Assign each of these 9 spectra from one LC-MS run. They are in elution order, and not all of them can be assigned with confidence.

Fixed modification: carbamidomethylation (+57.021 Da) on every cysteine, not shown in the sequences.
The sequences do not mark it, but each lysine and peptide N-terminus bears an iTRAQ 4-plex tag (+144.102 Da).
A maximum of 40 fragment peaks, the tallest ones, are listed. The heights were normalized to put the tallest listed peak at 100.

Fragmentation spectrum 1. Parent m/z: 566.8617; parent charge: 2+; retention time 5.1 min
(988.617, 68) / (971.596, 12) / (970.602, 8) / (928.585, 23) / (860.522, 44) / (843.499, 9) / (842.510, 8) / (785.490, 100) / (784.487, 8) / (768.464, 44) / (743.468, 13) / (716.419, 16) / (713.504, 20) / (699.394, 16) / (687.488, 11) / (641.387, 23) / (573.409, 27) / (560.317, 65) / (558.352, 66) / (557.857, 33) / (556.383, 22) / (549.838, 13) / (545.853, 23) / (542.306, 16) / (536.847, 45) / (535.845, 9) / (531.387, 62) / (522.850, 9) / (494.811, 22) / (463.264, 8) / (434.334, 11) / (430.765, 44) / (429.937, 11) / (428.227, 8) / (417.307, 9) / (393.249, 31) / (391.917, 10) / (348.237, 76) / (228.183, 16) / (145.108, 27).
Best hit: none found
Precursor neutral mass: 1131.709 Da

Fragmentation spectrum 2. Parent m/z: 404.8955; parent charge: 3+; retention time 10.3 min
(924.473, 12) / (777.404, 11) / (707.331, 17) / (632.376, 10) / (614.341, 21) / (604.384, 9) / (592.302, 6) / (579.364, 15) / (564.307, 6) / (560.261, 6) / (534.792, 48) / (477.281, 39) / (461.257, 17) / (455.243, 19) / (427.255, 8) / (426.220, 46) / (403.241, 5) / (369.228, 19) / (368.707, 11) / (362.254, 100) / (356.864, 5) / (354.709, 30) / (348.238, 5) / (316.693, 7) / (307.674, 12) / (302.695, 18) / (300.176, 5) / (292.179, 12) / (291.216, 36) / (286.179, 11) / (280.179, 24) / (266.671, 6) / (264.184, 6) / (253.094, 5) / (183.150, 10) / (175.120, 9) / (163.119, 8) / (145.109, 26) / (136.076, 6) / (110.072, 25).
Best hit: none found
Precursor neutral mass: 1211.665 Da

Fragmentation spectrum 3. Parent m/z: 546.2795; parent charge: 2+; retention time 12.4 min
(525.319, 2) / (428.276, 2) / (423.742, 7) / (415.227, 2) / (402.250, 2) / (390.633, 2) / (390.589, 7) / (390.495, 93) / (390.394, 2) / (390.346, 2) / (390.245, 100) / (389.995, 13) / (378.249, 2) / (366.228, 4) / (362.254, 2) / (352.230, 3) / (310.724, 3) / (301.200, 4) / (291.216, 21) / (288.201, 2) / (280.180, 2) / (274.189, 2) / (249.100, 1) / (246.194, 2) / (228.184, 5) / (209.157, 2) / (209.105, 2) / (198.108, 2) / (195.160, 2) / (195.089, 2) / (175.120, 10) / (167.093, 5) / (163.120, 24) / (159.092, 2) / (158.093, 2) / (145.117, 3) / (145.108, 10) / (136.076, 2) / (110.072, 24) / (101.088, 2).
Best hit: no reliable match
Precursor neutral mass: 1090.544 Da

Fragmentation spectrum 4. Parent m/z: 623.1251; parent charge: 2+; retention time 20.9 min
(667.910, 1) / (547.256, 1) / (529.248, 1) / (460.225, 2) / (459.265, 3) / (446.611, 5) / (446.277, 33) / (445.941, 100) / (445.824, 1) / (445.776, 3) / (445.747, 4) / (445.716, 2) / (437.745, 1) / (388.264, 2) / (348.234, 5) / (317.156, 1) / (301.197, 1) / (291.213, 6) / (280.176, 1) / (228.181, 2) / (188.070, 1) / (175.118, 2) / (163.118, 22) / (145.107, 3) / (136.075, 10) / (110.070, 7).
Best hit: no peptide assigned
Precursor neutral mass: 1244.236 Da

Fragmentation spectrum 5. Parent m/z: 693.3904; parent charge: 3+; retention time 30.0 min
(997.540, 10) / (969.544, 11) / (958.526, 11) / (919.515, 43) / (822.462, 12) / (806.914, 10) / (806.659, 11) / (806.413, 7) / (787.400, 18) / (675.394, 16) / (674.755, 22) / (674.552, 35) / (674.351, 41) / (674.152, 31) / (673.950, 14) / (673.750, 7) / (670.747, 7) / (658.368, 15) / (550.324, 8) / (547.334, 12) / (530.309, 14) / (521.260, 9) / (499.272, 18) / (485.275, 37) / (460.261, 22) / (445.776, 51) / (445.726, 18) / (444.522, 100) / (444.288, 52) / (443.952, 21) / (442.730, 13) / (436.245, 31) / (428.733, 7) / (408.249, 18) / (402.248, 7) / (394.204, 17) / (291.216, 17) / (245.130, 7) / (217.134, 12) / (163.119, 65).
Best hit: no confident match
Precursor neutral mass: 2077.149 Da

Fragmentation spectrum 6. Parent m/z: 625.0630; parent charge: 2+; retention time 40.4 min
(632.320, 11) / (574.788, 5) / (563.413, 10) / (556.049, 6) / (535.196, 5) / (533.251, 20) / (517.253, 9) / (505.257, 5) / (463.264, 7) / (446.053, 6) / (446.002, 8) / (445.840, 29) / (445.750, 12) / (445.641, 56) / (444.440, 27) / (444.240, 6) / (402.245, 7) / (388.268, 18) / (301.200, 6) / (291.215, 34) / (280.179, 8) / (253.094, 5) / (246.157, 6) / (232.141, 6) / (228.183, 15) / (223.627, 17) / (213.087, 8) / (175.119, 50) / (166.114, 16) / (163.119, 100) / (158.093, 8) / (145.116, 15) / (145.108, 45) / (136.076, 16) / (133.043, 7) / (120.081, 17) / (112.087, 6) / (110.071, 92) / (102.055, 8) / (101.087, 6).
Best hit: unknown
Precursor neutral mass: 1248.111 Da

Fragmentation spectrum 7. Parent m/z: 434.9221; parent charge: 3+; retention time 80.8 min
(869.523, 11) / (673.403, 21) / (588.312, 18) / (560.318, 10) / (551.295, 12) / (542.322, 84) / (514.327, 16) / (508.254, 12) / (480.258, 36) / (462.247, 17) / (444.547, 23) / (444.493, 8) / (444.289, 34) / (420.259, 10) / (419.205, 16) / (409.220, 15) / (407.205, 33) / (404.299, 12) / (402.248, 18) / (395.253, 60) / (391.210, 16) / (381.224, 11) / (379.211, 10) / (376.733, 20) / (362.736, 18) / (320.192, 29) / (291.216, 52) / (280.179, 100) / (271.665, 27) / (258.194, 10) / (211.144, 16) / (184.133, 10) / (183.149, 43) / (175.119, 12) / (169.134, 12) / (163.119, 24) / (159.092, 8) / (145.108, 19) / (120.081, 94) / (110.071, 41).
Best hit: unidentified
Precursor neutral mass: 1301.744 Da

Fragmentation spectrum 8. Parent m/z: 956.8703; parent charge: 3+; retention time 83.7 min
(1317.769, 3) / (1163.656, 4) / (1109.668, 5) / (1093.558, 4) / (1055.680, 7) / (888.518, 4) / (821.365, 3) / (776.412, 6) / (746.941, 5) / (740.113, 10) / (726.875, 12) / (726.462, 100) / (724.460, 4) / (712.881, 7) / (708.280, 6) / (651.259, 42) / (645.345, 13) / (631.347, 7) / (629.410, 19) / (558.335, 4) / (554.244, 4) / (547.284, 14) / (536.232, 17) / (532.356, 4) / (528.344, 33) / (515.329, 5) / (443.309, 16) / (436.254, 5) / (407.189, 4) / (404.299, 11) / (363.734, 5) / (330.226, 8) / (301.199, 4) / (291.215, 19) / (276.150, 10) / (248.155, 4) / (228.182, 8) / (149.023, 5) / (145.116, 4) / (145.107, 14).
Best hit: MMENGIKPVYVFDGKPPQLK as its M+1 isotope, 0.90
Intensity explained: 61%; Precursor neutral mass: 2867.589 Da (M+1 peak)
Peak annotations:
291.215,y1
404.299,y2
532.356,y3
629.410,y4
726.462,y5
363.734,y5^2+
1055.680,y7
528.344,y7^2+
1317.769,y9
888.518,y13^2+
1109.668,y16^2+
276.150,b1
407.189,b2
536.232,b3
515.329,y3-NH3
248.155,a1
330.226,int(GK)
436.254,int(PPQL)
443.309,int(GIK)

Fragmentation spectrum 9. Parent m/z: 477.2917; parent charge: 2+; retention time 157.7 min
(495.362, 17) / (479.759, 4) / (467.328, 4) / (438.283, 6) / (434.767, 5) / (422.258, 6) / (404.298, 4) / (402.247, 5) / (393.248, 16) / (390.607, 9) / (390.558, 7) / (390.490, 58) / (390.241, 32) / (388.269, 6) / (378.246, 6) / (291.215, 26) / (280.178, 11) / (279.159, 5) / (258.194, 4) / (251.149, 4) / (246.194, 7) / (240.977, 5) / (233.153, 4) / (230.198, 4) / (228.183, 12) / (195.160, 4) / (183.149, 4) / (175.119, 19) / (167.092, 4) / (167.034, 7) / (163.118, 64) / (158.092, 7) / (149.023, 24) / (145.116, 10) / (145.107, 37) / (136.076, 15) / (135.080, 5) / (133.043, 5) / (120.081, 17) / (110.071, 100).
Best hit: none found
Precursor neutral mass: 952.569 Da

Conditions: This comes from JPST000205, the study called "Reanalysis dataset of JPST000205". Organism(s): Homo sapiens. Experimental condition: strain: HCT116; material: cells; health: colorectal cancer; itraq mix: metastatic clone (116, 117) vs non-metastatic parent clone (114, 115). The digest was prepared with trypsin. The peptides were measured on LTQ Orbitrap Velos.